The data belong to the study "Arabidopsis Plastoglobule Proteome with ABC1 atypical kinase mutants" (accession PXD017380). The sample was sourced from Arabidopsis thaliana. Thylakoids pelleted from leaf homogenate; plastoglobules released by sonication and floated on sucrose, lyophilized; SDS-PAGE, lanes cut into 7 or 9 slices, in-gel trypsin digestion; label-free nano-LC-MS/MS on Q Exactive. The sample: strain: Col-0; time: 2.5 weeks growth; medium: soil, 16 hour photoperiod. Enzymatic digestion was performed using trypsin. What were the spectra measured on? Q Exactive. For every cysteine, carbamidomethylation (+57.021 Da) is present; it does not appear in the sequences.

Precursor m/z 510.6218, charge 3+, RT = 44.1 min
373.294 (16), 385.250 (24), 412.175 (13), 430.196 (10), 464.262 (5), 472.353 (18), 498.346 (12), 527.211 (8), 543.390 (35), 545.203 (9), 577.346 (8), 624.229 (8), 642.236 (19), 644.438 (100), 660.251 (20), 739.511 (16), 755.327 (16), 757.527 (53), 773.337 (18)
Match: GGSEVDDILTAVIIK 90%
Modifications: none | Chemical formula: C67H116N16O24 | Calculated mass: 1528.8348 Da | Precursor error: +5.7 ppm | Explained intensity: 83% | Cleavages seen: 6 of 14 | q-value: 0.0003 | Order not fixed by the main ion series: G1-V5, V12-K15
Fragment assignments:
| m/z | ion |
|---|---|
| 472.353 | y4 |
| 543.390 | y5 |
| 644.438 | y6 |
| 757.527 | y7 |
| 430.196 | b5 |
| 660.251 | b7 |
| 773.337 | b8 |
| 739.511 | y7-H2O |
| 527.211 | b6-H2O |
| 642.236 | b7-H2O |
| 755.327 | b8-H2O |
| 385.250 | internal LTAV |